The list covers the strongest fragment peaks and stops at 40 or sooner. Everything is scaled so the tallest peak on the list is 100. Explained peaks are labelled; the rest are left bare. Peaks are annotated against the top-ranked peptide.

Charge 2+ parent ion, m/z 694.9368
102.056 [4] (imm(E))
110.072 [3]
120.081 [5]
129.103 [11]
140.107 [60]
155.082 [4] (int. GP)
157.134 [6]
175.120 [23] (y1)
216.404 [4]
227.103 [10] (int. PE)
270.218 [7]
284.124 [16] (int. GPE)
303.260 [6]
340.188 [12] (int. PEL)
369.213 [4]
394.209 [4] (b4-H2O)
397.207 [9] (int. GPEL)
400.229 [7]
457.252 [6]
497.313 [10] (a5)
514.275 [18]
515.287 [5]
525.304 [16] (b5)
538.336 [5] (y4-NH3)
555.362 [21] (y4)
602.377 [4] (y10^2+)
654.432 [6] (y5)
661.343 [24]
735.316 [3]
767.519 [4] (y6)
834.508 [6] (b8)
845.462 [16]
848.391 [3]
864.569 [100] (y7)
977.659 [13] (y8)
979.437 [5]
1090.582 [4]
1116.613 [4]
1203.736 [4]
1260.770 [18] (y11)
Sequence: KGPELPLVPVK(prop)R
Confidence: strong
Modified residues: propionylation on K11
Chemical formula: C65H113N17O16
Matched intensity: 58%
Species: Homo sapiens
Precursor neutral mass: 1387.859 Da
Order not shown by the fragments: P3-E4, P9-K11

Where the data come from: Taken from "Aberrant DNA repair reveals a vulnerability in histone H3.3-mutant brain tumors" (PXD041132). The biological source of the sample is Homo sapiens. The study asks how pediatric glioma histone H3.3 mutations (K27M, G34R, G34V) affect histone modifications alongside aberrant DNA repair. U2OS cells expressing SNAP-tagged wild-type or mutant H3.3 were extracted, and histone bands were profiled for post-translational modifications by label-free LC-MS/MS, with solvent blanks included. The sample: strain: U2OS; material: cells (histone gel bands from total extract). Cleavage enzyme: trypsin. Instrument and fragmentation method: Q Exactive HF, HCD.